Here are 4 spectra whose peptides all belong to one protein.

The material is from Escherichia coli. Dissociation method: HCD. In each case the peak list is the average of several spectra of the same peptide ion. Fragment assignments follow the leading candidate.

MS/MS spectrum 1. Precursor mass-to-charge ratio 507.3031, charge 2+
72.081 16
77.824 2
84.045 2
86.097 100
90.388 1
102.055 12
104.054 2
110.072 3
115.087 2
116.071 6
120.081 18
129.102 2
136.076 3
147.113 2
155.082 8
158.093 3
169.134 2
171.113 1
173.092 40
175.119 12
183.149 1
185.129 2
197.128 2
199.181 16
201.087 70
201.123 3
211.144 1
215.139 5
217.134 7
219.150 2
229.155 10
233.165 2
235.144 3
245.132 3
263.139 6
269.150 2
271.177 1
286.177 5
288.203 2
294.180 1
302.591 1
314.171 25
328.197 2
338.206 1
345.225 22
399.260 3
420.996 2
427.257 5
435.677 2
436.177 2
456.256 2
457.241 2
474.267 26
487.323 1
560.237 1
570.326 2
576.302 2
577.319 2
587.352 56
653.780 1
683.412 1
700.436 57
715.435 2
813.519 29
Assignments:
| m/z | ion |
|---|---|
| 175.119 | y1 |
| 288.203 | y2 |
| 345.225 | y3 |
| 474.267 | y4 |
| 587.352 | y5 |
| 294.180 | y5(2+) |
| 700.436 | y6 |
| 813.519 | y7 |
| 201.087 | b2 |
| 314.171 | b3 |
| 427.257 | b4 |
| 158.093 | y1-NH3 |
| 271.177 | y2-NH3 |
| 328.197 | y3-NH3 |
| 456.256 | y4-H2O |
| 457.241 | y4-NH3 |
| 570.326 | y5-NH3 |
| 683.412 | y6-NH3 |
| 173.092 | a2 |
| 286.177 | a3 |
| 399.260 | a4 |
| 171.113 | internal-GL |
| 84.045 | imm E-H2O |
| 86.097 | imm L/I |
| 102.055 | imm E |
Best hit: AEILLEGLR (prob. 0.99)

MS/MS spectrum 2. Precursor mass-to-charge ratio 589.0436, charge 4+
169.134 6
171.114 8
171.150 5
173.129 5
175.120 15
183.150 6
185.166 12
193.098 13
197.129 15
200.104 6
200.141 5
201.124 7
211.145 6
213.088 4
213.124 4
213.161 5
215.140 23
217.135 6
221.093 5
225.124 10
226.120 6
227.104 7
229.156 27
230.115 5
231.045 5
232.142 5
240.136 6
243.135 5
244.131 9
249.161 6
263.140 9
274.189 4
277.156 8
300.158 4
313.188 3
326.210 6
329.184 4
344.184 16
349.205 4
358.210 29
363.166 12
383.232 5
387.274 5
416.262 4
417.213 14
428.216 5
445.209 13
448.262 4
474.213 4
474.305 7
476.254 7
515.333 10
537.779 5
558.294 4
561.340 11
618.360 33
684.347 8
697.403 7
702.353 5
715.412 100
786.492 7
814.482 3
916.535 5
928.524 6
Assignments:
| m/z | ion |
|---|---|
| 175.120 | y1 |
| 274.189 | y2 |
| 387.274 | y3 |
| 474.305 | y4 |
| 561.340 | y5 |
| 618.360 | y6 |
| 715.412 | y7 |
| 358.210 | y7(2+) |
| 814.482 | y8 |
| 928.524 | y9 |
| 243.135 | b2 |
| 300.158 | b3 |
| 697.403 | y7-H2O |
| 349.205 | y7-H2O(2+) |
| 225.124 | b2-H2O |
| 445.209 | b4-H2O |
| 558.294 | b5-H2O |
| 702.353 | b7-H2O |
| 215.140 | a2 |
| 169.134 | internal-VP-CO |
| 171.114 | internal-LG |
| 173.129 | internal-SL-CO |
| 185.166 | internal-LV-CO |
| 193.098 | internal-GY-CO |
| 197.129 | internal-VP |
| 201.124 | internal-SL |
| 213.161 | internal-LV |
| 221.093 | internal-GY |
| 249.161 | internal-YL-CO |
| 277.156 | internal-YL |
| 329.184 | internal-GSLA |
Best hit: ELGYLGSLAIC[Glutathione]NVPGSSLVR (prob. 0.99)

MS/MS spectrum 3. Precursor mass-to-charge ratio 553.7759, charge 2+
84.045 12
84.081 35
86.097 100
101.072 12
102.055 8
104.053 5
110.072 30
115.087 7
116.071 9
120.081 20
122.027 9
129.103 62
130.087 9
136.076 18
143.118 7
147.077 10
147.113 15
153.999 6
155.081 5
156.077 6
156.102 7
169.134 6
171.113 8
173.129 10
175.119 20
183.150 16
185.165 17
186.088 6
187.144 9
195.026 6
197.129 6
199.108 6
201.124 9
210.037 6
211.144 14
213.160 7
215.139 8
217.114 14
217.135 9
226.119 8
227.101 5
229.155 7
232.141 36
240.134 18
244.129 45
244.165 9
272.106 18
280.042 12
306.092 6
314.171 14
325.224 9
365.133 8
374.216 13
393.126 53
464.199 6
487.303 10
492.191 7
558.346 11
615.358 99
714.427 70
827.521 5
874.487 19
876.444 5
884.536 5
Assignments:
| m/z | ion |
|---|---|
| 175.119 | y1 |
| 374.216 | y3 |
| 487.303 | y4 |
| 615.358 | y6 |
| 714.427 | y7 |
| 884.536 | y9 |
| 280.042 | b2 |
| 393.126 | b3 |
| 492.191 | b4 |
| 195.026 | a1 |
| 365.133 | a3 |
| 464.199 | a4 |
| 84.045 | imm Q-NH3 |
| 86.097 | imm L/I |
| 101.072 | imm Q |
Best hit: C[Cysteinyl]GIVGAIAQR (prob. 0.99)

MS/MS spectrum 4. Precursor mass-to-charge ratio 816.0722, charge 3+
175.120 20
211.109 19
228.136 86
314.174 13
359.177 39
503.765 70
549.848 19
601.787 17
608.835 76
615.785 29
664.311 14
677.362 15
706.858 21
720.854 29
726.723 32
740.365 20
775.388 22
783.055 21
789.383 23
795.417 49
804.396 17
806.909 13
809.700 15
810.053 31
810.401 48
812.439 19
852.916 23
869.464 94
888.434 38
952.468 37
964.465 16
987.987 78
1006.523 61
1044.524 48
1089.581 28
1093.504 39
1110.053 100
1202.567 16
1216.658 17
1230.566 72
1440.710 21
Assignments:
| m/z | ion |
|---|---|
| 175.120 | y1 |
| 812.439 | y8 |
| 869.464 | y9 |
| 1006.523 | y10 |
| 503.765 | y10(2+) |
| 1216.658 | y12 |
| 608.835 | y12(2+) |
| 677.362 | y13(2+) |
| 852.916 | y16(2+) |
| 888.434 | y17(2+) |
| 952.468 | y18(2+) |
| 987.987 | y19(2+) |
| 1044.524 | y20(2+) |
| 1110.053 | y21(2+) |
| 740.365 | y21(3+) |
| 783.055 | y22(3+) |
| 228.136 | b2 |
| 359.177 | b3 |
| 964.465 | b9 |
| 1093.504 | b10 |
| 1230.566 | b11 |
| 615.785 | b11(2+) |
| 664.311 | b12(2+) |
| 1440.710 | b13 |
| 720.854 | b13(2+) |
| 789.383 | b14(2+) |
| 211.109 | b2-NH3 |
| 795.417 | b8-H2O |
| 1202.567 | a11 |
| 810.401 | prec-NH3(3+) |
Best hit: VQMLAQAAEEHPLHGGTGIAHTR with a sodium ion in place of a proton (+21.982 Da) (unlocalised) (prob. 0.99)

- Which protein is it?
  Glutamine--fructose-6-phosphate aminotransferase [isomerizing] (glmS, P17169).

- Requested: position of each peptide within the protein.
  CGIVGAIAQR (2-11), AEILLEGLR (14-22), VQMLAQAAEEHPLHGGTGIAHTR (52-74), ELGYLGSLAICNVPGSSLVR (365-384).

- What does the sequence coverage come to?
  Coverage = 62/609 residues = 10%.